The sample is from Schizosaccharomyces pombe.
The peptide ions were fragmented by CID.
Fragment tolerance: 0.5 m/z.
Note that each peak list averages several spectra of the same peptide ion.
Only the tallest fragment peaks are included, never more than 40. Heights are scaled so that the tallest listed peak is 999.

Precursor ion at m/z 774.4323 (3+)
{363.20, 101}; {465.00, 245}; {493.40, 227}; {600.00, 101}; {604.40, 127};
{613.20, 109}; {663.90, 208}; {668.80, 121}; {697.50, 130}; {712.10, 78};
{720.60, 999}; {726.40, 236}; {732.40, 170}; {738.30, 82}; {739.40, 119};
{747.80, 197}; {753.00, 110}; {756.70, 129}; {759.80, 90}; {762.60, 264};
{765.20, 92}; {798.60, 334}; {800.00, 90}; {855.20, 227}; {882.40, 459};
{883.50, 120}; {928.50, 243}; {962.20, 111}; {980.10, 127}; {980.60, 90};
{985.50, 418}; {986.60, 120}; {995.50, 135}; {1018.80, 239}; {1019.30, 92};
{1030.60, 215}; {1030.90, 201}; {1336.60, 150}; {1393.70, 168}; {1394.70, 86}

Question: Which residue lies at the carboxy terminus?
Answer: R (arginine).

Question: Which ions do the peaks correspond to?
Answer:
363.20: y3
465.00: y8++
493.40: y9++
600.00: y11++
604.40: y5
613.20: b6
663.90: y12++
668.80: b13++
697.50: b14++
712.10: y13-NH3++
720.60: y13++
726.40: b7
732.40: y6
798.60: y15++
855.20: y16++
882.40: b9
883.50: b9 13C
928.50: y8
962.20: y18++
980.10: b19++
985.50: y9
986.60: y9 13C
995.50: b10
1018.80: y19++
1030.60: b20++
1336.60: b13
1393.70: b14
1394.70: b14 13C

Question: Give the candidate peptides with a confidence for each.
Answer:
1. DAVIDVIGVLQNVGPVQQITSR 99%

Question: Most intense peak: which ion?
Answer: You are looking at y13++ at m/z 720.60, which corresponds to the last 13 residues (LQNVGPVQQITSR), charge 2+.

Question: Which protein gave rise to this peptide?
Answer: Replication factor A protein 1 (ssb1, Q92372), residues 309 to 330.

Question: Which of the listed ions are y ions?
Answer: y3, y5, y6, y8, y9, y11, y12, y13, y15, y16, y18 and y19.

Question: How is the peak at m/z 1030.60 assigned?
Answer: The peak at m/z 1030.60 is the ion b20++, which here means the first 20 residues (DAVIDVIGVLQNVGPVQQIT), charge 2+.